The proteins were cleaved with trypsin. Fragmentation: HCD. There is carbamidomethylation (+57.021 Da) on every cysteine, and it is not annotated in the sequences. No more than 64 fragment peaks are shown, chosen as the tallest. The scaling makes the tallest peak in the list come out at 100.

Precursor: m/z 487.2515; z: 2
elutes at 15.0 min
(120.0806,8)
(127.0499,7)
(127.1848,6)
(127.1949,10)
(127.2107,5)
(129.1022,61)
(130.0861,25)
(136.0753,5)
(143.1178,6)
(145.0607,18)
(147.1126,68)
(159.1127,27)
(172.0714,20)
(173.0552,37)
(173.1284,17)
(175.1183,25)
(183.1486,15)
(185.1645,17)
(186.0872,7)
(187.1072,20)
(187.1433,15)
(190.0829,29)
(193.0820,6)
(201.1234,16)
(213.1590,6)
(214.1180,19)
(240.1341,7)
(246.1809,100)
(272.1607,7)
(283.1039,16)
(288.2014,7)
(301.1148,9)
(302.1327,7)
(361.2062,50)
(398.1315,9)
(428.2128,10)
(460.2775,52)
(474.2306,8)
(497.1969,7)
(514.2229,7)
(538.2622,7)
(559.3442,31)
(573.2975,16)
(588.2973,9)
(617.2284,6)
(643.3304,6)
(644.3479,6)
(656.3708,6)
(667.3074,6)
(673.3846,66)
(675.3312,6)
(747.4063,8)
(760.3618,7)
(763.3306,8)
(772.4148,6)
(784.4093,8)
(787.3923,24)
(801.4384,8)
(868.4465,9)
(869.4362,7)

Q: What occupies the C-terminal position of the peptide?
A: It is lysine (K).

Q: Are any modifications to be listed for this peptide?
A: No reportable modification.

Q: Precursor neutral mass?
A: The expression (m/z − 1.00728) × 2 evaluates to 972.488 Da.

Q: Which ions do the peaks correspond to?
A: 246.1809 -> y2 | 147.1126 -> y1 | 673.3846 -> y6 | 129.1022 -> y1-H2O | 460.2775 -> y4 | 361.2062 -> y3 | 173.0552 -> b2 | 559.3442 -> y5 | 130.0861 -> y1-NH3 | 214.1180 -> int. NV | 145.0607 -> a2 | 283.1039 -> b3-H2O | 428.2128 -> int. NVVD | 301.1148 -> b3 | 398.1315 -> b4-NH3 | 801.4384 -> y7 | 784.4093 -> y7-NH3 | 186.0872 -> int. GQ | 514.2229 -> b5 | 497.1969 -> b5-NH3 | 656.3708 -> y6-NH3

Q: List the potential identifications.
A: DGQNVVDVK, 0.99

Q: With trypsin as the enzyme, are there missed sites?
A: No site was missed.

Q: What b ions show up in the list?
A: b2, b3 and b5.